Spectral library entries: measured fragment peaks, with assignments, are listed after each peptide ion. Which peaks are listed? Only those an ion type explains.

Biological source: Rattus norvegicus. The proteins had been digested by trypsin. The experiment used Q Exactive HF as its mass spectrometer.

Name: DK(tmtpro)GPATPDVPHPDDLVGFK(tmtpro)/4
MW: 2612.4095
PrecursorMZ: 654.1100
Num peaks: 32
110.071 32 immonium H
120.081 38 immonium F
141.102 12 internal PA-CO
155.081 17 internal GP
169.097 15 internal PA
207.124 16 internal PH-CO
213.087 17 internal PD
226.119 12 internal GPA
235.119 35 internal PH
305.215 41 whole tag
312.156 10 internal PDV
328.114 14 internal PDD
441.198 10 internal PDDL
451.320 100 y1
490.331 24 internal K(tmtpro)G
546.267 18 internal PDVPH
548.337 54 b2
598.391 28 y2
605.358 70 b3
745.456 9 a5
754.479 28 y4
773.450 19 b5
856.486 22 b6-H2O
867.562 15 y5
874.503 12 b6
982.591 10 y6
1194.670 94 y8
1331.731 18 y9
1428.781 61 y10
1728.863 11 b14-H2O
1739.928 76 y13
1840.976 16 y14
How sure: high, 99%

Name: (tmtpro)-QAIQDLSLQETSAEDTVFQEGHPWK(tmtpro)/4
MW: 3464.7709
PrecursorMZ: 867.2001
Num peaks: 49
110.071 9 immonium H
120.081 3 immonium F
173.128 6 internal LS-CO
201.123 8 internal LS
242.150 6 internal IQ
244.093 14 internal QD
258.108 9 internal QE
298.140 9 internal DLS-H2O
305.214 3 whole tag
316.150 3 internal DLS
357.177 4 internal IQD
433.273 12 b1
451.320 18 y1
504.310 33 b2
589.400 3 a3
617.394 61 b3
637.400 9 y2
734.453 100 y3
745.453 31 b4
843.454 3 b5-NH3
853.501 5 y4-H2O
860.481 73 b5
871.510 7 y4
928.533 15 y5
973.564 31 b6
1042.585 44 b7-H2O
1057.575 11 y6
1060.596 38 b7
1155.669 15 b8-H2O
1168.613 5 y7-NH3
1173.680 10 b8
1185.637 7 y7
1301.740 3 b9
1332.703 29 y8
1430.777 15 b10
1532.818 18 y10
1647.846 17 y11
1758.876 4 y12-H2O
1776.888 20 y12
1847.925 19 y13
1916.944 4 b15-NH3
1934.957 23 y14
2017.991 4 b16-NH3
2036.005 26 y15
2147.036 7 y16-H2O
2165.048 15 y16
2275.092 3 y17-H2O
2276.084 11 y17-NH3
2293.107 5 y17
How sure: high, 99%

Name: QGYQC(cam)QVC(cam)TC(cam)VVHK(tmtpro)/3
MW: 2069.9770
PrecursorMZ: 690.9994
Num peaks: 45
110.071 12 immonium H
136.076 64 immonium Y
158.092 5 a2
168.077 10 b2-H2O
169.061 5 b2-NH3
186.087 14 b2
244.075 4 internal C(cam)T-H2O
260.104 5 internal VC(cam)
262.086 5 internal C(cam)T
289.097 16 internal QC(cam)
292.129 12 internal YQ
305.214 6 whole tag
331.140 4 b3-H2O
332.124 17 b3-NH3
349.151 26 b3
361.154 4 internal VC(cam)T
388.165 8 internal C(cam)QV
422.116 5 internal C(cam)TC(cam)
451.320 48 y1
459.199 5 b4-H2O
460.183 13 b4-NH3
477.209 5 b4
521.185 7 internal VC(cam)TC(cam)
588.379 100 y2
620.213 6 b5-NH3
687.447 48 y3
708.873 4 y9-H2O 2+
747.288 6 b6-H2O
786.516 15 y4
846.357 8 b7-H2O
847.341 4 b7-NH3
946.546 19 y5
1047.594 26 y6
1190.602 5 y7-NH3
1207.625 54 y7
1267.466 7 b10-H2O
1306.694 32 y8
1366.534 5 b11-H2O
1417.726 17 y9-NH3
1434.752 9 y9
1465.602 5 b12-H2O
1577.753 4 y10-NH3
1594.782 26 y10
1704.832 4 y11-H2O
1705.815 13 y11-NH3
How sure: high, 99%